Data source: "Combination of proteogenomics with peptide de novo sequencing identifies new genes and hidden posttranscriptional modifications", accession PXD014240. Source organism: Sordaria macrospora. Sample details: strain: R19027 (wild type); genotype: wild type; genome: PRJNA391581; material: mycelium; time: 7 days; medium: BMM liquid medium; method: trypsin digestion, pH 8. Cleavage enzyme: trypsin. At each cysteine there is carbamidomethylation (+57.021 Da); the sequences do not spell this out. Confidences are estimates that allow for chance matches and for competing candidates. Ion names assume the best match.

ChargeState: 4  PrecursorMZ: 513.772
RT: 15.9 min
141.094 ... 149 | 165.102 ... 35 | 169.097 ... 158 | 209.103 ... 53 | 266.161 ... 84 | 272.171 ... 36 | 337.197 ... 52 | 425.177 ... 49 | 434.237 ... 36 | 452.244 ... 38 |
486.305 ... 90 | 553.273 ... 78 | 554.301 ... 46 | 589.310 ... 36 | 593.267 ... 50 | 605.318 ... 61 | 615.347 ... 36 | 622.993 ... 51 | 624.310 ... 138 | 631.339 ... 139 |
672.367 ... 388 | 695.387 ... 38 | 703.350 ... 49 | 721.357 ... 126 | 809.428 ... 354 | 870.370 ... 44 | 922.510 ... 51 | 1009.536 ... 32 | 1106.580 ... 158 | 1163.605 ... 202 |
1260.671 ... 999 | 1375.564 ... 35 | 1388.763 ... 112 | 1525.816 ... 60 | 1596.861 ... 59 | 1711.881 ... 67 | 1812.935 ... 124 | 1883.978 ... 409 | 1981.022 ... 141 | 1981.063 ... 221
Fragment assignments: 272.171 y2 | 486.305 y4 | 615.347 y5 | 672.367 y6 | 809.428 y7 | 922.510 y8 | 1009.536 y9 | 1163.605 y11 | 1260.671 y12 | 1388.763 y13 | 1525.816 y14 | 1596.861 y15 | 1711.881 y16 | 1812.935 y17 | 1883.978 y18 | 1981.022 y19 | 169.097 b2 | 209.103 int. AH | 266.161 int. HK | 337.197 int. AHK | 425.177 int. TDAH | 589.310 int. PGPSLH | 593.267 int. PATDAH
Proposed peptides:
1. APATDAHKPGPSLHGETLPR 99%
Elemental formula: C89H142N28O28
Matched intensity: 72%
Backbone bonds with an ion: 16 of 19
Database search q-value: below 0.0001
Precursor neutral mass: 2051.059 Da
Residues the ladder does not order: G10-P11, T17-L18, P19-R20